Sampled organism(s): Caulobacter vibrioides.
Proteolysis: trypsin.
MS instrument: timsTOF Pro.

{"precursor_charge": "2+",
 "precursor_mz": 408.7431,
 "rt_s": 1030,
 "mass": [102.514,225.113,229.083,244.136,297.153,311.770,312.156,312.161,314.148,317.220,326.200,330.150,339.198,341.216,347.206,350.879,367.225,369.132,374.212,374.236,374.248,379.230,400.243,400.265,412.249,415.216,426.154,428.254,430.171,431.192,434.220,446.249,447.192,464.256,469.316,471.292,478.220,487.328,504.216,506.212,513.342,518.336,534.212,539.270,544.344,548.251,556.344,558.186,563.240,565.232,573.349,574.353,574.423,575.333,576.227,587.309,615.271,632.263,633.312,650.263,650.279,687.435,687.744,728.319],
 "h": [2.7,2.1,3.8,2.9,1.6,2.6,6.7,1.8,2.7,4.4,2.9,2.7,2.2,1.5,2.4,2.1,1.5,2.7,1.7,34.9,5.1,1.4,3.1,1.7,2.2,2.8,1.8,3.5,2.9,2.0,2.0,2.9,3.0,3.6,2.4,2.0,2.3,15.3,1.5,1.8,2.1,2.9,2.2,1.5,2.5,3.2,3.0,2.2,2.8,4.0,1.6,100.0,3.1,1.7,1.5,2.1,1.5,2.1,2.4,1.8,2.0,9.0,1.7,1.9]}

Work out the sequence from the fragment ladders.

For precursor m/z 408.7431 and charge 2+: neutral mass 815.472 Da.

y series (read from the C-terminus; start 19.018, water plus a proton):
y ion 317.220: +298.202 = unidentified residues
y ion 374.236: +57.016 = G
y ion 487.328: +113.092 = L/I
y ion 574.353: +87.025 = S
y ion 687.435: +113.082 = L/I
MH+ exceeds the last y ion by 129.04, corresponding to E

Putting the steps together: ELSLG<298.202>. This is not a full sequence. Leu and Ile weigh the same, so both are written L.

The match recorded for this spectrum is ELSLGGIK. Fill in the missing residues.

298.202 Da is GIK, whose residues add up to 298.200.
Whole peptide: calculated 815.475 Da, measured 815.472.

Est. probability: 99%
Annotation:
b3-H2O 312.156
y3 317.220
int. LGGI 341.216
y4 374.236
y5 487.328
y6-H2O 556.344
y6 574.353
y7 687.435